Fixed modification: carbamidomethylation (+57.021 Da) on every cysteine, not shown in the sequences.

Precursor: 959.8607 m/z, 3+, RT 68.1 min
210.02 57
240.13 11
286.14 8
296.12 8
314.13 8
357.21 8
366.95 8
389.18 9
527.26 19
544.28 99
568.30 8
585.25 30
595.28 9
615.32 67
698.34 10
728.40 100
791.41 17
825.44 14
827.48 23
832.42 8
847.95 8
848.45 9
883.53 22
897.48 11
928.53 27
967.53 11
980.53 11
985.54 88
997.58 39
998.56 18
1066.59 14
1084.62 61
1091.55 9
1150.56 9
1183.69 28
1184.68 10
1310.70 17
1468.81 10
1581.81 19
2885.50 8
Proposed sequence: ALIEKTNLNPSEVGDIVVGTVLAPGSQR, probability 90%
PTMs: none | Organism: Arabidopsis thaliana | Measured neutral mass: 2876.560 Da | Residues the ladder does not order: A1-L8, P10-E12, G14-D15, P24-R28
Marked peaks:
210.02 57 n/a
240.13 11 n/a
286.14 8 EVG internal
296.12 8 PSE-H2O internal
314.13 8 PSE internal
357.21 8 VVGT internal
366.95 8 n/a
389.18 9 n/a
527.26 19 y5-NH3
544.28 99 y5
568.30 8 n/a
585.25 30 PSEVGD internal
595.28 9 n/a
615.32 67 y6
698.34 10 n/a
728.40 100 y7
791.41 17 b15++
825.44 14 n/a
827.48 23 y8
832.42 8 n/a
847.95 8 b16++
848.45 9 n/a
883.53 22 b8
897.48 11 b17++
928.53 27 y9
967.53 11 y10-H2O
980.53 11 b9-NH3
985.54 88 y10
997.58 39 b9
998.56 18 n/a
1066.59 14 y11-H2O
1084.62 61 y11
1091.55 9 n/a
1150.56 9 n/a
1183.69 28 y12
1184.68 10 n/a
1310.70 17 b12
1468.81 10 y15
1581.81 19 b15
2885.50 8 n/a

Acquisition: Organism of origin: Arabidopsis thaliana. The proteins were cleaved with trypsin. Acquisition details: instrument Q Exactive, fragmentation HCD.